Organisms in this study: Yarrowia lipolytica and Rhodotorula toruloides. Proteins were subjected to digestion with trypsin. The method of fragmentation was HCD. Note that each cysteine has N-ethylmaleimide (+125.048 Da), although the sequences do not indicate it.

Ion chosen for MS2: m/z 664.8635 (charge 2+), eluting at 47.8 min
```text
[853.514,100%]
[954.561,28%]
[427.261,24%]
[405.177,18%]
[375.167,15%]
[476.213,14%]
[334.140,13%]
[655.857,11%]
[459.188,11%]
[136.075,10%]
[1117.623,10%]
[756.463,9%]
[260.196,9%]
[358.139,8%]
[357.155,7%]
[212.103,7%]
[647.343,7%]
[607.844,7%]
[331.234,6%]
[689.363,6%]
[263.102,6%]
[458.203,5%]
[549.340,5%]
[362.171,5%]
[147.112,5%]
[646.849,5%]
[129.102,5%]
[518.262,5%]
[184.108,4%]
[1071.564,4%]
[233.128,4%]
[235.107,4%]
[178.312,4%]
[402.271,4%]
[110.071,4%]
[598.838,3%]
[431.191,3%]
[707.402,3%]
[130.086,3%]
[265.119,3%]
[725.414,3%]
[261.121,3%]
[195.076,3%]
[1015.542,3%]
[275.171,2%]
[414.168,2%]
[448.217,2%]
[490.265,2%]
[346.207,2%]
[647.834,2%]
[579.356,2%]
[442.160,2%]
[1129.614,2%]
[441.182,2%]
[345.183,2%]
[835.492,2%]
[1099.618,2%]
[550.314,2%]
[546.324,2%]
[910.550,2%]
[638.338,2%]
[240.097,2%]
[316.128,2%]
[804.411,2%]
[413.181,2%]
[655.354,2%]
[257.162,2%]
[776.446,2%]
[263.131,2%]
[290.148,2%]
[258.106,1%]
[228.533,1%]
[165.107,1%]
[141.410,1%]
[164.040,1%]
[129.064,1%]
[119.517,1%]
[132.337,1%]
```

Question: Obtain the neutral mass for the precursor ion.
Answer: 1327.712 Da, where the mass equals 2 times (m/z − 1.00728).

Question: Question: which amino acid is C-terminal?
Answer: Lysine (K).

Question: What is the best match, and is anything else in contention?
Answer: NPYTPPLTVAQK, very strong

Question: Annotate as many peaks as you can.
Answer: 147.112: y1 +K | 275.171: y2 +Q | 346.207: y3 +A | 546.324: y5 +TV | 756.463: y7 +PL | 853.514: y8 +P | 427.261: y8(2+) | 954.561: y9 +T | 1117.623: y10 +Y | 607.844: y11(2+) +P | 212.103: b2 +NP | 375.167: b3 +Y | 476.213: b4 +T | 129.102: y1-H2O | 130.086: y1-NH3 | 257.162: y2-H2O | 1099.618: y10-H2O | 550.314: y10-H2O(2+) | 598.838: y11-H2O(2+) | 195.076: b2-NH3 | 357.155: b3-H2O | 358.139: b3-NH3 | 458.203: b4-H2O | 459.188: b4-NH3 | 184.108: a2 | 448.217: a4 | 655.857: precursor-H2O(2+) | 233.128: int. PY-CO | 261.121: int. PY | 265.119: int. YT | 362.171: int. PYT | 136.075: Imm-Y

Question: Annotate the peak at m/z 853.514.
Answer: At m/z 853.514 the ion is y8, which denotes the last 8 residues (PPLTVAQK), charge 1+.

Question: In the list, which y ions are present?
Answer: y1, y2, y3, y5, y7, y8, y9, y10 and y11.

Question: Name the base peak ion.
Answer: That's y8 at m/z 853.514, in other words the last 8 residues (PPLTVAQK), charge 1+.